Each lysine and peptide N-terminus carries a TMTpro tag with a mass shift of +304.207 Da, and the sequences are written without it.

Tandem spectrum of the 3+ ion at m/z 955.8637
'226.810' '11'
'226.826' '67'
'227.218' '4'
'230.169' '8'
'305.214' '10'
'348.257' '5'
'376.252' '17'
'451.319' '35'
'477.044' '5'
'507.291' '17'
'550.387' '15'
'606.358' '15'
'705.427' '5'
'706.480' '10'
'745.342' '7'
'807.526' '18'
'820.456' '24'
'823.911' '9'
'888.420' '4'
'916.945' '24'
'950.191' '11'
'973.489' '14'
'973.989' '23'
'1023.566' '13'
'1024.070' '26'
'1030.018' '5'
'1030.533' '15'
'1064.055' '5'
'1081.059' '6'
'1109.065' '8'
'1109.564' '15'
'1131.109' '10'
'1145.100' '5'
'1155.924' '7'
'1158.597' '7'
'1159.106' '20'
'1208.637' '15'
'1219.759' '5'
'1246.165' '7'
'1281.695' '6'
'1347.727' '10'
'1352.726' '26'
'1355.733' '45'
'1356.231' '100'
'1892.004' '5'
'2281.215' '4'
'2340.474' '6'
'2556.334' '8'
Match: AMVVDQFREHEGEIITGVVK (confident, 99%)
Molecular formula: C115[13C]14H211N29[15N]4O37S
Calculated monoisotopic mass: 2864.5715 Da
Error: -0.8 ppm
Bond coverage: 13 of 19
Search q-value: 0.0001
Precursor neutral mass: 2864.569 Da
Explained peaks:
whole tag: 305.21
a1: 348.26
b1: 376.25
y1: 451.32
b2: 507.29
y2: 550.39
b3: 606.36
b4: 705.43
y4: 706.48
y5: 807.53
b5: 820.46
b11^2: 823.91
b13^2: 916.95
precursor-NH3^3: 950.19
b14^2: 973.49
b14^2+i: 973.99
y15^2: 1023.57
y15^2+i: 1024.07
b15^2: 1030.02
b17^2: 1109.07
b17^2+i: 1109.56
b18^2: 1158.60
y9: 1219.76

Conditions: Proteins were cut into peptides with trypsin. Instrument: Orbitrap Fusion Lumos.